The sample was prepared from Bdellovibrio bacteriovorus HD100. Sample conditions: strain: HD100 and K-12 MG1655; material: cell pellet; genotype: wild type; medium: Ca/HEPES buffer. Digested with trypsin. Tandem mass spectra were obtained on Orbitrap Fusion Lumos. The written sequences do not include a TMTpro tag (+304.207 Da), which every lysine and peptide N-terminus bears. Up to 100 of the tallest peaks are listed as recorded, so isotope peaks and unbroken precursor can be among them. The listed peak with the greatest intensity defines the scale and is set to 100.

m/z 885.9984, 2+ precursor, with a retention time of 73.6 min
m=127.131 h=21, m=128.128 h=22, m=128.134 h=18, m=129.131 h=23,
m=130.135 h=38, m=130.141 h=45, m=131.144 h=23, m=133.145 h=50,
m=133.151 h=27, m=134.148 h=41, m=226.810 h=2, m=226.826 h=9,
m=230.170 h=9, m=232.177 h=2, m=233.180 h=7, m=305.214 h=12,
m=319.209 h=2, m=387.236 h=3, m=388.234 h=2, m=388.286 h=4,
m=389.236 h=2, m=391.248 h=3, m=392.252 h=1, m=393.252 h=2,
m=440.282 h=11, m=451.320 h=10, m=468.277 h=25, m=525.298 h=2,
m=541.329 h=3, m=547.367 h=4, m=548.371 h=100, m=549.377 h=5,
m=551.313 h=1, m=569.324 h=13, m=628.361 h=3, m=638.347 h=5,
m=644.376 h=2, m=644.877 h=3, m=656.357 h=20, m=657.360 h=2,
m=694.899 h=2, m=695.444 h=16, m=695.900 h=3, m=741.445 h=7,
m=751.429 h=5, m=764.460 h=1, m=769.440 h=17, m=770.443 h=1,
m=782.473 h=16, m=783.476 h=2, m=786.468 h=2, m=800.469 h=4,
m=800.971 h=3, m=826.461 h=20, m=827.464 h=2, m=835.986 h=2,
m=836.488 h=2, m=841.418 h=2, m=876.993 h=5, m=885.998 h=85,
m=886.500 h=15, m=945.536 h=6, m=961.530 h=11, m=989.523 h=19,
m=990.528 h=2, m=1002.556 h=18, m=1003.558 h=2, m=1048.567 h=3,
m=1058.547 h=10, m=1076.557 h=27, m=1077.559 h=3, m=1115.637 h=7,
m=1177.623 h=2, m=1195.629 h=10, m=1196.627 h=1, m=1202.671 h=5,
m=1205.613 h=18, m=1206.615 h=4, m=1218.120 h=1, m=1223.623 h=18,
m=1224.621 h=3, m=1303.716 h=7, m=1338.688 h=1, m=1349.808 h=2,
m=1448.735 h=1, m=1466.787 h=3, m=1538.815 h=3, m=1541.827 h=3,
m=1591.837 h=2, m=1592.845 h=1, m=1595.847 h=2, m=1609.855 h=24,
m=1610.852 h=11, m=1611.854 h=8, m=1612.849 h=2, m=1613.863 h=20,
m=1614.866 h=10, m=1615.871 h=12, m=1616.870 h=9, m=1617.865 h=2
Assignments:
ion	m/z
y1 +K	451.320
y2 +P	548.371
y3 +F	695.444
y4 +S	782.473
y5 +Y	945.536
y6 +G	1002.556
y7 +L	1115.637
y8 +S	1202.671
y9 +T	1303.716
b1 +Y	468.277
b2 +T	569.324
b3 +S	656.357
b4 +L	769.440
b5 +G	826.461
b6 +Y	989.523
b7 +S	1076.557
b8 +F	1223.623
y4-H2O	764.460
b2-H2O	551.313
b3-H2O	638.347
b4-H2O	751.429
b7-H2O	1058.547
b8-H2O	1205.613
a1	440.282
a2	541.329
a3	628.361
a4	741.445
a6	961.530
a7	1048.567
a8	1195.629
precursor-H2O 2+	876.993
precursor 2+	885.998
cleaved tag	305.214
reporter	127.131
reporter	128.128
reporter	128.134
reporter	129.131
reporter	130.135
reporter	130.141
reporter	131.144
reporter	133.145
reporter	133.151
reporter	134.148
y2 isotope	549.377
b3 isotope	657.360
b4 isotope	770.443
y4 isotope	783.476
b5 isotope	827.464
precursor 2+ isotope	886.500
b6 isotope	990.528
y6 isotope	1003.558
b7 isotope	1077.559
a8 isotope	1196.627
b8-H2O isotope	1206.615
b8 isotope	1224.621
First choice: YTSLGYSFPK, probability 99%
Modifications: only the fixed ones | Elemental formula: C72[13C]14H129N13[15N]4O22 | Theoretical neutral mass: 1769.9849 Da | Precursor mass error: -1.5 ppm | Intensity explained: 82% | Bond coverage: 9 of 9 | Species: Bdellovibrio bacteriovorus | Order not shown by the fragments: none